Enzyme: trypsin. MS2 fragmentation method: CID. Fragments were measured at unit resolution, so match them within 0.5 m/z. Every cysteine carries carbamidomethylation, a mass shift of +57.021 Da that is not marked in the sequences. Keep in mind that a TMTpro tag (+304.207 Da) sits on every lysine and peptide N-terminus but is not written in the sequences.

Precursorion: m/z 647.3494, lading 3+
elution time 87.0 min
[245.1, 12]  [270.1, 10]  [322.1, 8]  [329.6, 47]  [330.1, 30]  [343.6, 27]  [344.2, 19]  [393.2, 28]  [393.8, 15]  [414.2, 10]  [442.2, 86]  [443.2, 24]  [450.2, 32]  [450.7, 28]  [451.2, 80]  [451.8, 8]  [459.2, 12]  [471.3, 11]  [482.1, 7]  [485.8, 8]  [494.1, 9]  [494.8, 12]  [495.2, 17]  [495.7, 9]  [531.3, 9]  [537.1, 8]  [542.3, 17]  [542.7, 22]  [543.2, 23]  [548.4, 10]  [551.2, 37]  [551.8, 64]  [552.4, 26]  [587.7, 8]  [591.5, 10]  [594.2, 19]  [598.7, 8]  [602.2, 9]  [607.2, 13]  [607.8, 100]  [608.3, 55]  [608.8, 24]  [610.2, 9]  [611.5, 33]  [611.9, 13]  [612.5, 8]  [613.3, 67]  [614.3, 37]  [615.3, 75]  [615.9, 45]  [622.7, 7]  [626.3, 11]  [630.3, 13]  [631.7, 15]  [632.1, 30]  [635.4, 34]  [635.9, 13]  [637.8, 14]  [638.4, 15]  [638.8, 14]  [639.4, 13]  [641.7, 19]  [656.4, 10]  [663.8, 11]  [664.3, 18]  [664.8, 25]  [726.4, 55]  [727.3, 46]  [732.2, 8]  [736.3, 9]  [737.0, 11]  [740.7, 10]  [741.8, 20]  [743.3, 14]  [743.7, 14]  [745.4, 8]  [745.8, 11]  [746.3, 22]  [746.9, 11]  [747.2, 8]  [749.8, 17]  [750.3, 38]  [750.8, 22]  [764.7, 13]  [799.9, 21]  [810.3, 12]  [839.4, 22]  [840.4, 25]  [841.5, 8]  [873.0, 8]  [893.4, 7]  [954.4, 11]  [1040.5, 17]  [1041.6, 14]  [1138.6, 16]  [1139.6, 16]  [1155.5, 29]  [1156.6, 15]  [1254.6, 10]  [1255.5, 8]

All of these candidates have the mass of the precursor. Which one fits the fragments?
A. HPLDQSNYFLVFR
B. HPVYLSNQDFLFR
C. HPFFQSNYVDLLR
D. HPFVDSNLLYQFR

The answer is D. A count of matched b and y ions gives 8 for A, 8 for B, 6 for C and 20 for D.

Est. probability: 0.99
Peak identities: y2 (322.1), y3 (450.2), y4 (613.3), y5 (726.4), y6 (839.4), y8 (1040.5), y9 (1155.5), y10 (1254.6), y12²⁺ (750.3), b1 (442.2), b2²⁺ (270.1), b4²⁺ (393.2), b5²⁺ (451.2), b6²⁺ (494.8), b7²⁺ (551.8), b8²⁺ (607.8), b9²⁺ (664.8), b10²⁺ (745.8), b10-H2O²⁺ (737.0), a1 (414.2), b1 iso1 (443.2), y8 iso1 (1041.6), y9 iso1 (1156.6), y10 iso1 (1255.5)